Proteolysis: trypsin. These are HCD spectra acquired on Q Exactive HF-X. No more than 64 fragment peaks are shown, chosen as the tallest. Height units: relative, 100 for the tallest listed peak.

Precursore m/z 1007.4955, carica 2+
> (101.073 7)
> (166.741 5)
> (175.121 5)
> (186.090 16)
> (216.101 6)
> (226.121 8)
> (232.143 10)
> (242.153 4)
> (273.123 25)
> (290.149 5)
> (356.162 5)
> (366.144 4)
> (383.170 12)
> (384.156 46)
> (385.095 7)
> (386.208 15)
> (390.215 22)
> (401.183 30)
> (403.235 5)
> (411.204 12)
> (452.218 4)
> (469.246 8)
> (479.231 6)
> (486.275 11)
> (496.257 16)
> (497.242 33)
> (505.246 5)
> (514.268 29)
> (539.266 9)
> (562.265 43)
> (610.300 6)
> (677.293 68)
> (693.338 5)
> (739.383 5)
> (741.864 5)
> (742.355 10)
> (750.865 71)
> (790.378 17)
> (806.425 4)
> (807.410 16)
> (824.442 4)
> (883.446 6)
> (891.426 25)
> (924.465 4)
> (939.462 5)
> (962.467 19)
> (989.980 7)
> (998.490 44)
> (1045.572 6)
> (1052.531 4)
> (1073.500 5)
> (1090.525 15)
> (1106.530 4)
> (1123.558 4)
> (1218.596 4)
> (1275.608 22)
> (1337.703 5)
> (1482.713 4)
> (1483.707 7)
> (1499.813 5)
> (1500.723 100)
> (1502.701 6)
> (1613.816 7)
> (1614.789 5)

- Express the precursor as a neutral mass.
  It comes to 2012.976 Da, via (m/z − 1.00728) × 2.

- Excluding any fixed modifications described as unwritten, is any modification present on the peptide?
  Yes. Reportable: deamidation on N14.

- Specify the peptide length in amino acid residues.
  It has 20 residues.

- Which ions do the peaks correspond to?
  175.121 is y1 +R, 232.143 is y2 +G, 390.215 is y4 +SA, 505.246 is y5 +D, 562.265 is y6 +G, 677.293 is y7 +N(deam), 790.378 is y8 +I, 891.426 is y9 +T, 962.467 is y10 +A, 1090.525 is y11 +Q, 1218.596 is y12 +Q, 1275.608 is y13 +G, 1500.723 is y15 +PQ, 750.865 is y15^2, 1613.816 is y16 +L, 807.410 is y16^2, 216.101 is b2 +QS, 273.123 is b3 +G, 401.183 is b4 +Q, 514.268 is b5 +L, 739.383 is b7 +PQ, 924.465 is b9 +GQ, 1052.531 is b10 +Q, 1123.558 is b11 +A, 1337.703 is b13 +TI, 1073.500 is y11-17, 693.338 is y14-18^2, 1482.713 is y15-18, 1483.707 is y15-17, 741.864 is y15-18^2, 742.355 is y15-17^2, 383.170 is b4-18, 384.156 is b4-17, 496.257 is b5-18, 497.242 is b5-17, 1106.530 is b11-17, 101.073 is a1, 486.275 is a5, 998.490 is parent-18^2, 186.090 is internal-GQ, 226.121 is internal-PQ, 242.153 is internal-QL, 386.208 is internal-SGQL, 411.204 is internal-PQGQ, 539.266 is internal-PQGQQ, 610.300 is internal-PQGQQA

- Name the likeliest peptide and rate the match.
  QSGQLPQGQQATIN(deam)GDSAGR [99%]

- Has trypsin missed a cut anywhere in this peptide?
  Missed sites: 0.

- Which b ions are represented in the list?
  b2, b3, b4, b5, b7, b9, b10, b11 and b13.

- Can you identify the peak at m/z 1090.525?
  The ion at m/z 1090.525 is y11, corresponding to the last 11 residues (QATINGDSAGR), charge 1+.